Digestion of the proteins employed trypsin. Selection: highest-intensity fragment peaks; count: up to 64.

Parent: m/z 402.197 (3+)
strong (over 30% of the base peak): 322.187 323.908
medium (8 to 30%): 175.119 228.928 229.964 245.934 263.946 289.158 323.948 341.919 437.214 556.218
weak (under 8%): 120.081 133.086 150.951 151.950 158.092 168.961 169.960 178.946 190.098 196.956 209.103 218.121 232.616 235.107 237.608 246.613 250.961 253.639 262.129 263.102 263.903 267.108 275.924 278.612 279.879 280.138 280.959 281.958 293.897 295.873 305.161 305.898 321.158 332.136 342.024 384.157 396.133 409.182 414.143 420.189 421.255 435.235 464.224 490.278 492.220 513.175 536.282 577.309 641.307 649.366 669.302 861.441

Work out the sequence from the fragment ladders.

With a charge of 3+, the precursor at m/z 402.197 amounts to 1203.569 Da as a neutral molecule.

Reading from the C-terminal end, the y series starts at water plus a proton (19.018):
y1 175.119: +156.101 = R
y2 322.187: +147.068 = F
y3 437.214: +115.027 = D
y4 536.282: +99.068 = V
y5 649.366: +113.084 = L/I
Mass difference, last y ion to MH+: 555.21 = an open gap

b series, reading in from the N-terminus, initial value a proton (1.007):
b(n) 280.138: +279.131 = an open gap
b(n) 409.182: +129.044 = E
b(n) 556.218: +147.036 = M(+15.99)
b(n) 669.302: +113.084 = L/I

Combined: <279.131>EM[Oxidation]LVDFR. These steps give only the mass of each gap. L stands for leucine or isoleucine, which have the same mass.

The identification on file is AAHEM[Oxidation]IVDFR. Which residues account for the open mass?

The gap of 279.131 is AAH, calculated 279.133.
The peptide's calculated mass is 1203.571 Da.

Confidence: secure
Peak assignments: 175.119 y(1), 322.187 y(2), 437.214 y(3), 536.282 y(4), 649.366 y(5), 280.138 b(3), 409.182 b(4), 556.218 b(5), 278.612 b(5)(2+), 669.302 b(6), 158.092 y(1)-NH3, 305.161 y(2)-NH3, 420.189 y(3)-NH3, 861.441 y(7)-CH4SO, 262.129 b(3)-H2O, 492.220 b(5)-CH4SO, 641.307 a(6), 396.133 internal-HEM[Oxidation]-H2O, 414.143 internal-HEM[Oxidation], 120.081 immonium F